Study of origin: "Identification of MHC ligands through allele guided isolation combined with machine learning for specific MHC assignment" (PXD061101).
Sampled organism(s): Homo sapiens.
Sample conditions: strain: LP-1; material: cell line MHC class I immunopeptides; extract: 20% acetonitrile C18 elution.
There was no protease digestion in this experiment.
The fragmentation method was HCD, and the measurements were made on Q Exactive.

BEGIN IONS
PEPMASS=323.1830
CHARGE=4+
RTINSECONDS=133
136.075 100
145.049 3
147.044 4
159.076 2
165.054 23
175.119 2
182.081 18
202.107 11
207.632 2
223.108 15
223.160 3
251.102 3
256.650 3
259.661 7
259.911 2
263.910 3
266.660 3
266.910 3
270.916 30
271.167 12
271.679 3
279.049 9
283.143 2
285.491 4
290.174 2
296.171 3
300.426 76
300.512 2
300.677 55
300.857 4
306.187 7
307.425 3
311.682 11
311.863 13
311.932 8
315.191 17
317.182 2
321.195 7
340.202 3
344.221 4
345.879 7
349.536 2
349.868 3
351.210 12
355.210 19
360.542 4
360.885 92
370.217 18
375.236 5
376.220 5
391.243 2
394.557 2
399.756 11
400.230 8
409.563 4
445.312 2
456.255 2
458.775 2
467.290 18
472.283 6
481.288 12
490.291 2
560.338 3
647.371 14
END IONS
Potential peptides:
1) RTRKQKYFY [0.98]
Monoisotopic mass: 1288.7040 Da; Error: -0.9 ppm; Backbone bonds with an ion: 5 of 8; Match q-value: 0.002; Observed mass: 1288.703 Da
Matched peaks: 136.075 -> imm. Y | 182.081 -> y1 | 207.632 -> b3(2+) | 271.679 -> b4(2+) | 321.195 -> b7(3+) | 370.217 -> b8(3+) | 391.243 -> b6-NH3(2+) | 399.756 -> b6(2+) | 472.283 -> b7-H2O(2+) | 481.288 -> b7(2+)